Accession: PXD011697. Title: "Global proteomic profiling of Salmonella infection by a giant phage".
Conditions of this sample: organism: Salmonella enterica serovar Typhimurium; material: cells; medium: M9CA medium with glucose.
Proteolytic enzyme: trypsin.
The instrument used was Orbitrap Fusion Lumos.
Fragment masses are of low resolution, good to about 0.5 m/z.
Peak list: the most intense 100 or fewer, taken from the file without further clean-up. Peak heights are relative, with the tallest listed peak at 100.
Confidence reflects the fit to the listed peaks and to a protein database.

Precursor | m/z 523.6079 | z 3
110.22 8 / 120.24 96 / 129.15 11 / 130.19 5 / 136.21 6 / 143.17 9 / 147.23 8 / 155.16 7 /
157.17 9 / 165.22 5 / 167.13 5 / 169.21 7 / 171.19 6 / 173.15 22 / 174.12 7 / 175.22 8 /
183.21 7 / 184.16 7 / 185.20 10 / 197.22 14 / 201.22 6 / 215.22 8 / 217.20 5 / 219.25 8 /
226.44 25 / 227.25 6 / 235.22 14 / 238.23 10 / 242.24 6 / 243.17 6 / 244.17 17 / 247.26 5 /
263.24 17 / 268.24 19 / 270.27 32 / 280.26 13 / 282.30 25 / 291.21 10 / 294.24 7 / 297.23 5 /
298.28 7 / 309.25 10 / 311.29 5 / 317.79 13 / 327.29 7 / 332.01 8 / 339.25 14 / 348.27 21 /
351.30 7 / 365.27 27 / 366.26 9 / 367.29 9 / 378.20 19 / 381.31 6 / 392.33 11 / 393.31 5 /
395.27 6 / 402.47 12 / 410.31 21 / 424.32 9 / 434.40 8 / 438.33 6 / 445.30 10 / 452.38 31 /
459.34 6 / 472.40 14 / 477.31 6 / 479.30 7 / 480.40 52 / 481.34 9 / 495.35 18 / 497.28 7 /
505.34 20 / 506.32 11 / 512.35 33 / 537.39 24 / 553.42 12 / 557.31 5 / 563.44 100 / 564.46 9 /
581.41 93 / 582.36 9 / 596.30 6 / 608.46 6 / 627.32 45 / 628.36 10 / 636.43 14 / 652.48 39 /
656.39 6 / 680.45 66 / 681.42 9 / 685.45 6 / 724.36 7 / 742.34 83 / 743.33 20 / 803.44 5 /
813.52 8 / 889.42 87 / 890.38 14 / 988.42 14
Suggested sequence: RLPITVFDDFW(diox)K
Confidence: strong
Next best: none found
Explained intensity: 57%
Bond coverage: 10 of 11
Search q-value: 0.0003
Ions assigned: 147.23 y1+ | 365.27 y2+ | 183.21 y2++ | 512.35 y3+ | 627.32 y4+ | 742.34 y5+ | 889.42 y6+ | 445.30 y6++ | 988.42 y7+ | 270.27 b2+ | 367.29 b3+ | 184.16 b3++ | 480.40 b4+ | 581.41 b5+ | 291.21 b5++ | 680.45 b6+ | 724.36 y5-H2O+ | 563.44 b5-H2O+ | 242.24 a2+ | 339.25 a3+ | 452.38 a4+ | 553.42 a5+ | 129.15 a1+ or y1-H2O+ | 120.24 imm F | 366.26 y2+ M+1 | 481.34 b4+ M+1 | 564.46 b5-H2O+ M+1 | 582.36 b5+ M+1 | 628.36 y4+ M+1 | 681.42 b6+ M+1 | 743.33 y5+ M+1 | 890.38 y6+ M+1